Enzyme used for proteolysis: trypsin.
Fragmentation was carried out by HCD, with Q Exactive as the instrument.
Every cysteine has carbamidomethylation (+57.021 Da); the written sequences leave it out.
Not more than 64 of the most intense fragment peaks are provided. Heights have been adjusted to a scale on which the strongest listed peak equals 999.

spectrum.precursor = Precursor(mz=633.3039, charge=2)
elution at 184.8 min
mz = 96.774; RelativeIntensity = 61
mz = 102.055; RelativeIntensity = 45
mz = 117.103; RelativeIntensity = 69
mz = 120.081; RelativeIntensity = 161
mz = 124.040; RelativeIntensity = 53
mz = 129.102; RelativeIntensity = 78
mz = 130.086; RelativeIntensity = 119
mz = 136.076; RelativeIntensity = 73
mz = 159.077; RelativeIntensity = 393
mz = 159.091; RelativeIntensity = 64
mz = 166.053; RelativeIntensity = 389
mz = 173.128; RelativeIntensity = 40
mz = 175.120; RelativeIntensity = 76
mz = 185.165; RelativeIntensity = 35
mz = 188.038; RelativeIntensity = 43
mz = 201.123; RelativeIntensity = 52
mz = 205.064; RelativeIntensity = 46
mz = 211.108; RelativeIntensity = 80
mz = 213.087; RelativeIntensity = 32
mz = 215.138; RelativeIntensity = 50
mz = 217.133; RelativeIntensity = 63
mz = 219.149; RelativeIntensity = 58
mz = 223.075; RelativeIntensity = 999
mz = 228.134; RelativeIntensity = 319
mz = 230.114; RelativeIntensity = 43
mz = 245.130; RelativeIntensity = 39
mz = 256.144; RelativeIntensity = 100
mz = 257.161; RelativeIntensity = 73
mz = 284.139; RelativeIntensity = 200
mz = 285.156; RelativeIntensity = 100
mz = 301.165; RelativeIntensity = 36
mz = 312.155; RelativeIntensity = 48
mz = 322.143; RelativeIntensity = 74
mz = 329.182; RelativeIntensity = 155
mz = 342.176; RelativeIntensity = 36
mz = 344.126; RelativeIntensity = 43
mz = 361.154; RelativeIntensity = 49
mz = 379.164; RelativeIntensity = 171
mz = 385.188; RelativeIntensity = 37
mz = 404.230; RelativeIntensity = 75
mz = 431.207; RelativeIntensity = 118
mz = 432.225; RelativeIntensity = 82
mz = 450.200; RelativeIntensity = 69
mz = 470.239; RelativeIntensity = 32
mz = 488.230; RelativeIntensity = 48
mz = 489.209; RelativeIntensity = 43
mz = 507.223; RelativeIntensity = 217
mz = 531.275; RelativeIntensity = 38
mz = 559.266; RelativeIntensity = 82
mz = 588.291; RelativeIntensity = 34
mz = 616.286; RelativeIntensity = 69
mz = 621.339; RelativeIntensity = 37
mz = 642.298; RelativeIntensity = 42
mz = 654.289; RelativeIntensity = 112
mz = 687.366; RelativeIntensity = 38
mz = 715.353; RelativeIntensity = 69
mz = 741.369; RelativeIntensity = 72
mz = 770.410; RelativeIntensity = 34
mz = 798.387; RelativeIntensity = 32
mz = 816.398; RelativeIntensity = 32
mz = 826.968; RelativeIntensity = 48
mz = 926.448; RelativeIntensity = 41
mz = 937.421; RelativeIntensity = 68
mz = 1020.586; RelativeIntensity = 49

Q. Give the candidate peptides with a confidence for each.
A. {"VQTPWFGAGVGM(+15.99)": "99%"}

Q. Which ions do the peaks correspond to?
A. 102.055 y1-CH4SO+; 120.081 Imm-F; 159.077 y2-CH4SO+; 159.091 Imm-W; 166.053 y1+; 205.064 y2-H2O+; 211.108 b2-NH3+; 223.075 y2+; 228.134 b2+; 230.114 QT internal; 256.144 PW-CO internal; 284.139 PW internal; 285.156 GAGV internal; 312.155 b3-NH3+; 322.143 y3+; 329.182 b3+; 361.154 y4-H2O+; 379.164 y4+; 385.188 TPW internal; 431.207 PWF internal; 450.200 y5+; 488.230 PWFG internal; 507.223 y6+; 559.266 PWFGA internal; 616.286 PWFGAG internal; 654.289 y7+; 741.369 b6-H2O+; 798.387 b7-H2O+; 816.398 b7+; 926.448 b9-H2O+; 937.421 y9+

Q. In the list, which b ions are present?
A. b2, b3 and b7.